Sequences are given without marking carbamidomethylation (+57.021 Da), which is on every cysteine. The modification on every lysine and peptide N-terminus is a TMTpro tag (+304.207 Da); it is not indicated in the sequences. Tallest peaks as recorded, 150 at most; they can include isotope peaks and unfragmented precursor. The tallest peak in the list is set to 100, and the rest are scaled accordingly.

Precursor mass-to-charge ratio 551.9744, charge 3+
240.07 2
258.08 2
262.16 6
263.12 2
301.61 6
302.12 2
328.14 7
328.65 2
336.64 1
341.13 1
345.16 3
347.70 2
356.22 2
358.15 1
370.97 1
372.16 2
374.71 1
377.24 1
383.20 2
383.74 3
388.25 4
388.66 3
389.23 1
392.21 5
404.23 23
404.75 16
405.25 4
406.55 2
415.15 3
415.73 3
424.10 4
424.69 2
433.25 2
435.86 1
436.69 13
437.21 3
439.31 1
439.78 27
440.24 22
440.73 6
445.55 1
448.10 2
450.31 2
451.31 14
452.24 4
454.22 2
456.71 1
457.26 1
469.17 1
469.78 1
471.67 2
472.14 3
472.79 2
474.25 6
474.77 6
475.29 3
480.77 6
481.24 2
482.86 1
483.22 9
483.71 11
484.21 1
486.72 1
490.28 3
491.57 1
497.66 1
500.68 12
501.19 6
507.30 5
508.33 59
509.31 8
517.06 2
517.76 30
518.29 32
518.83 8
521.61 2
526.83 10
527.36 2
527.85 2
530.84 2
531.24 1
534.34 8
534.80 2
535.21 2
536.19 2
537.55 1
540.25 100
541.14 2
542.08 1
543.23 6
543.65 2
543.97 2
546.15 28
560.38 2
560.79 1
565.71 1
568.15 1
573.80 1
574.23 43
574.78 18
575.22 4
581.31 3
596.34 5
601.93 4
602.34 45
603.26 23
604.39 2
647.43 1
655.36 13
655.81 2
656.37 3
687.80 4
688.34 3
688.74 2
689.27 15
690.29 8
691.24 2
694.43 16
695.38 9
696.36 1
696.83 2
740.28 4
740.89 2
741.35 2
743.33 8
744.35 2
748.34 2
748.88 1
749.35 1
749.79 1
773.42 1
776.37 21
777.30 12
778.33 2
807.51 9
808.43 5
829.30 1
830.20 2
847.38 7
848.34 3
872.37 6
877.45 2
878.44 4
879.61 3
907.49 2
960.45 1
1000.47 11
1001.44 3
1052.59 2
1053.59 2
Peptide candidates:
- YLLLASSPQDSR	firm
Molecular formula: C67[13C]7H121N17[15N]2O23
Theoretical neutral mass: 1652.9058 Da
Precursor error: -2.7 ppm
Intensity explained: 32%
Bond coverage: 7 of 11
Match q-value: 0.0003
Protein match: TBC1 domain family member 17 (TBC1D17, Q9HA65)
Neutral mass: 1652.901 Da
Stretches of unproven order: Y1-L2, P8-D10, S11-R12
Peak assignments: 602.34 y5 | 518.29 b7-18^2 | 546.15 precursor-18^3 | 404.23 b4^2 | 603.26 y5 13C | 440.24 a1 | 776.37 y7 | 694.43 b3 | 689.27 y6 | 777.30 y7 13C | 483.71 b6^2 | 526.83 b7^2 | 695.38 b3 13C | 807.51 b4 | 690.29 y6 13C | 847.38 y8 | 262.16 y2 | 808.43 b4 13C | 878.44 b5 | 581.31 b2 | 848.34 y8 13C | 1052.59 b7 | 1053.59 b7 13C

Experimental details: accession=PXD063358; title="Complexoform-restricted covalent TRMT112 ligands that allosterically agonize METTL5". In terms of species, the sample is from Homo sapiens. Sample conditions: strain: Ramos; material: cells; extract: streptavidin enrichment of probe-labelled proteins (protein-directed ABPP); method: TMT multiplex, MS3, Orbitrap; multiplexed conditions: DMSO or competitors FWG-1A, FWG-1B, FWG-2A, FWG-2B (50 µM, 3 h) followed by alkyne probes FWG-3A, FWG-3B, FWG-4A, FWG-4B (10 µM, 1 h); fraction: 09. Proteins were digested with trypsin. Tandem mass spectra were obtained by CID. Fragment masses are of low resolution, good to about 0.5 m/z.